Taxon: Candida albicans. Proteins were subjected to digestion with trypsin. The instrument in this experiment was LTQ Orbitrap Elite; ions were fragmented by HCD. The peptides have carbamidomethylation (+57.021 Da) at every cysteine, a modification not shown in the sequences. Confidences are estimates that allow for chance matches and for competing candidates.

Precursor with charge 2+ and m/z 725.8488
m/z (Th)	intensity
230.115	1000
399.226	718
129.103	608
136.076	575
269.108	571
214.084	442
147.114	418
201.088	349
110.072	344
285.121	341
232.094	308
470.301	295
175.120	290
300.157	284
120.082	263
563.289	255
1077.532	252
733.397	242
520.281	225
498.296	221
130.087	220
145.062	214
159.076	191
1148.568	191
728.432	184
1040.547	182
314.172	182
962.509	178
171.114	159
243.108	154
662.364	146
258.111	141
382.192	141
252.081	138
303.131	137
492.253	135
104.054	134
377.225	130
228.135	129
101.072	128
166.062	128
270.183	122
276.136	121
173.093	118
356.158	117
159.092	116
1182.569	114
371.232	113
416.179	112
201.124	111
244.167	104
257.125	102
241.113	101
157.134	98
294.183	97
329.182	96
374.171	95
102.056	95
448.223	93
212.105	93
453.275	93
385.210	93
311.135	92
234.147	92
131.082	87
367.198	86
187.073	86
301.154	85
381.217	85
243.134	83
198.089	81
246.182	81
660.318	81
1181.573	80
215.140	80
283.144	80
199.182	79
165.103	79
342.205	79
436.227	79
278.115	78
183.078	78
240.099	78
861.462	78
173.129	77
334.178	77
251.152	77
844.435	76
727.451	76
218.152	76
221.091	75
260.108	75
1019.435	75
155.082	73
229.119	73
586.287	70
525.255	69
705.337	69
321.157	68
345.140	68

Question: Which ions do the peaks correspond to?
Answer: SAA internal 230.115, y1-H2O 129.103, b3-H2O 214.084, y1 147.114, b4-H2O 285.121, b3 232.094, y5 563.289, y10 1077.532, y7 733.397, y1-NH3 130.087, b2 145.062, y11 1148.568, y9 962.509, y6 662.364, AAD internal 258.111, b4 303.131, y4 492.253, Imm-M 104.054, y3 377.225, Imm-Q 101.072, b5-H2O 356.158, ADTQ internal 416.179, b5 374.171, SAA-H2O internal 212.105, y7²⁺ 367.198, TQA internal 301.154, y2 246.182, TQA-H2O internal 283.144, y8 861.462, y8-NH3 844.435

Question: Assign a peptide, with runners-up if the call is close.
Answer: {"SGSAADTQAVADMVK": "secure"}

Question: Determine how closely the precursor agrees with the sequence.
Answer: The deviation from the calculated m/z of 725.8458 is +4.2 ppm.